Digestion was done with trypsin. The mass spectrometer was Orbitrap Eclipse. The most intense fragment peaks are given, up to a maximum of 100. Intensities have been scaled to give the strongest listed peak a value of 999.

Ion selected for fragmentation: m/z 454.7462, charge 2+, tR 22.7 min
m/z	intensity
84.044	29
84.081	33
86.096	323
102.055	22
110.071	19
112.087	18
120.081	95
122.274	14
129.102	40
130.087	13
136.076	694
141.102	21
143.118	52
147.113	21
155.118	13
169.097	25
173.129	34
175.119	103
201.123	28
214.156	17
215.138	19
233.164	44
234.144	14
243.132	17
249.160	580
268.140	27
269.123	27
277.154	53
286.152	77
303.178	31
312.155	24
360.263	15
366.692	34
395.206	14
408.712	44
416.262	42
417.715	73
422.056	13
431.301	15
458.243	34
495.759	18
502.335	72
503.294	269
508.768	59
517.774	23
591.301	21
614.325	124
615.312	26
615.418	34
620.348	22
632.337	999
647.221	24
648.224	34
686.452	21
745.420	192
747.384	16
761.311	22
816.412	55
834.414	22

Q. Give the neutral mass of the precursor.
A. Multiplying (m/z − 1.00728) by 2 gives a neutral mass of 907.478 Da.

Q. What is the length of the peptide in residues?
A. It has 7 residues.

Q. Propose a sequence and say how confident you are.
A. YIESIQR, almost certain, 99%

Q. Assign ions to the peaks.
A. 84.04 [E-H2O immonium]; 86.10 [L/I immonium]; 102.06 [E immonium]; 112.09 [R-NH3 immonium]; 136.08 [Y immonium]; 173.13 [internal SI-CO]; 175.12 [y1]; 201.12 [internal SI]; 215.14 [internal IE-CO]; 243.13 [internal IE]; 249.16 [a2]; 277.15 [b2]; 286.15 [y2-NH3]; 303.18 [y2]; 416.26 [y3]; 503.29 [y4]; 614.33 [y5-H2O]; 615.31 [y5-NH3]; 632.34 [y5]; 745.42 [y6]